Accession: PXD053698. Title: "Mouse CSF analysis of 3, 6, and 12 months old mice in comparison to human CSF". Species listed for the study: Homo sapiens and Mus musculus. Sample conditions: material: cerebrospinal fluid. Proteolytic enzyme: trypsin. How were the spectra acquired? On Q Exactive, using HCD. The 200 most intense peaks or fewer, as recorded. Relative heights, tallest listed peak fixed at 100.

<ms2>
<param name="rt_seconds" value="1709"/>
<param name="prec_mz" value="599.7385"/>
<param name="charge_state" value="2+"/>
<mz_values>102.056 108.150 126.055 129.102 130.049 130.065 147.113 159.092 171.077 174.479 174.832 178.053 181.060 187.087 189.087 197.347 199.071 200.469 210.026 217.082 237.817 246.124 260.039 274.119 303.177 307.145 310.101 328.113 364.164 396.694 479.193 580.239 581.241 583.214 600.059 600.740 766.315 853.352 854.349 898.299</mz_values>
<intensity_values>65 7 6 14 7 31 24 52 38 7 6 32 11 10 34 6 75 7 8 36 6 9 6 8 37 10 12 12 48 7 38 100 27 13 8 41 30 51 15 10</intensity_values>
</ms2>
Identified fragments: {"147.113": "y1", "307.145": "y2", "364.164": "y3", "479.193": "y4", "580.239": "y5", "766.315": "y6", "853.352": "y7", "217.082": "b2", "129.102": "y1-H2O", "199.071": "b2-H2O", "328.113": "b3-H2O", "102.056": "a1", "189.087": "a2", "246.124": "int SW-CO", "274.119": "int SW", "159.092": "Imm-W", "581.241": "y5 13C", "854.349": "y7 13C"}
First choice: ESESWTDGC[+57.0215]K
Chance of being right: 0.99
Other contenders: none in contention
Formula: C48H71N13O21S | Precursor error: +1.4 ppm | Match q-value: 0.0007 | Order not shown by the fragments: E1-S2